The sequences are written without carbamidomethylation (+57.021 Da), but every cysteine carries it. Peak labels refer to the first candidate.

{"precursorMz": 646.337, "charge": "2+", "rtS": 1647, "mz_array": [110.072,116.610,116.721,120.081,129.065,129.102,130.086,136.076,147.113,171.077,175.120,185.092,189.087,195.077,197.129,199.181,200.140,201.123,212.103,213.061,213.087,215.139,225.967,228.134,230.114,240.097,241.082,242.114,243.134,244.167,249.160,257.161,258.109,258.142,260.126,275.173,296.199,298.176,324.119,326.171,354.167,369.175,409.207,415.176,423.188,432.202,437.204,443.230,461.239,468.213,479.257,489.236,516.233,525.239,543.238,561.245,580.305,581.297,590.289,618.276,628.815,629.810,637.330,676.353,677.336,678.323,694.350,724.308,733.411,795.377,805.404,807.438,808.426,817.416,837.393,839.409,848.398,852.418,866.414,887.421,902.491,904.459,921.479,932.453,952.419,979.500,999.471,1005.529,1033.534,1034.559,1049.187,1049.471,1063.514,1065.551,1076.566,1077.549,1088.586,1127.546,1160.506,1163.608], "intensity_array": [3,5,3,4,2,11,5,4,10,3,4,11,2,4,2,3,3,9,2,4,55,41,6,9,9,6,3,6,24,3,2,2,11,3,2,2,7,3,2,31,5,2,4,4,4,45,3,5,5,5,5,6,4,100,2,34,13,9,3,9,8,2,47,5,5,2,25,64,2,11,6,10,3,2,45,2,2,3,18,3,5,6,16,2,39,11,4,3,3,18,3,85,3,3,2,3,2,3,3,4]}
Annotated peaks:
- y1 +K, 147.113
- y2 +Q, 275.173
- y4 +GF, 479.257
- y5 +T, 580.305
- y6 +N, 694.350
- y7 +L, 807.438
- y8 +N, 921.479
- y8^2, 461.239
- y9 +L, 1034.559
- y10 +E, 1163.608
- b2 +QE, 258.109
- y1-H2O, 129.102
- y1-NH3, 130.086
- y2-H2O, 257.161
- y2-NH3, 258.142
- y6-H2O, 676.353
- y6-NH3, 677.336
- y8-NH3, 904.459
- b2-H2O, 240.097
- b2-NH3, 241.082
- b3-NH3, 354.167
- b4-NH3, 468.213
- b5-NH3, 581.297
- b8-H2O, 852.418
- b9-H2O, 999.471
- b10-H2O, 1127.546
- a2, 230.114
- prec-H2O^2, 637.330
- F immonium, 120.081
Peptide call: QELNLNTGFQK
Probability correct: 99%
Mods: none; Elemental formula: C56H90N16O19; Explained intensity: 24%; Measured neutral mass: 1290.659 Da
Probable second peptide in the scan: LEPDLYEPCR [z=2] - y1 175.120, b2 243.134, y3 432.202, y4 561.245, y5 724.308, y6 837.393, y7 952.419, y8 1049.471

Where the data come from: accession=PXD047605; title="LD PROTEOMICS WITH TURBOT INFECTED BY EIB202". Source species: Scophthalmus maximus. Conditions of this sample: material: liver lipid droplets; time: 48 hours post-injection; treatment: PBS injection (control). The peptides result from digestion with trypsin. Spectra were recorded on Q Exactive HF using HCD fragmentation.